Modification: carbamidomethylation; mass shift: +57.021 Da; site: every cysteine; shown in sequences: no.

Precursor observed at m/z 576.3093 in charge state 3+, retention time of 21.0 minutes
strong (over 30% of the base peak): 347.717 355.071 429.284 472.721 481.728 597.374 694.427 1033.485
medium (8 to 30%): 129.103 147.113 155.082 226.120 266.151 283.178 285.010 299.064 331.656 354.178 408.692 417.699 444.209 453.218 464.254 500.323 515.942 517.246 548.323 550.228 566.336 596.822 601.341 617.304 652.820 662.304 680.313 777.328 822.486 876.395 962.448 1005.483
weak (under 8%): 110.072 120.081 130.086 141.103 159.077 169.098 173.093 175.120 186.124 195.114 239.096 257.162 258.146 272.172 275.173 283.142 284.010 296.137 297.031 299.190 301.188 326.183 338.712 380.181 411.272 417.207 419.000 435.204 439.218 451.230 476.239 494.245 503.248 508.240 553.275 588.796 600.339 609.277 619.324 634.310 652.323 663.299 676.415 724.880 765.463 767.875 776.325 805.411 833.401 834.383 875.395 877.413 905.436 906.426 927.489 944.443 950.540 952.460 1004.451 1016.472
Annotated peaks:
y1 +K	147.11
y4 +PGK	429.28
y5 +A	500.32
y6 +P	597.37
y6²⁺	299.19
y7 +P	694.43
y7²⁺	347.72
y8 +A	765.46
y9 +G	822.49
y11 +GA	950.54
b4	494.25
b5 +D	609.28
b6 +A	680.31
b8 +PG	834.38
b8²⁺	417.70
b9²⁺ +A	453.22
b10 +G	962.45
b10²⁺	481.73
b11 +A	1033.49
b11²⁺	517.25
y1-H2O	129.10
y1-NH3	130.09
y4-H2O	411.27
b4-H2O	476.24
b5-H2O²⁺	296.14
b6-H2O	662.30
b6-H2O²⁺	331.66
b7-H2O²⁺	380.18
b8-H2O²⁺	408.69
b9-H2O²⁺	444.21
b10-H2O	944.44
b10-H2O²⁺	472.72
b11-H2O²⁺	508.24
a2	173.09
a6	652.32
internal-AP-CO	141.10
internal-PG	155.08
internal-AP	169.10
internal-GK	186.12
internal-PP	195.11
internal-APG	226.12
internal-APP	266.15
internal-PGAG	283.14
internal-PGK	283.18
internal-PGAGA	354.18
internal-PGAGAP	451.23
internal-PPAPGK	548.32
imm H	110.07
Best hit: EAHRDAPGAGAPPAPGKK (confidence 99%)
Mass error: +8.7 ppm
Explained intensity: 65%
Bond coverage: 12 of 17
From protein: Serine/threonine-protein phosphatase 6 regulatory subunit 2 (PPP6R2, O75170)
Residues: 682-699
Precursor neutral mass: 1725.906 Da

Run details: Organism(s): Homo sapiens. The spectra were recorded with HCD fragmentation.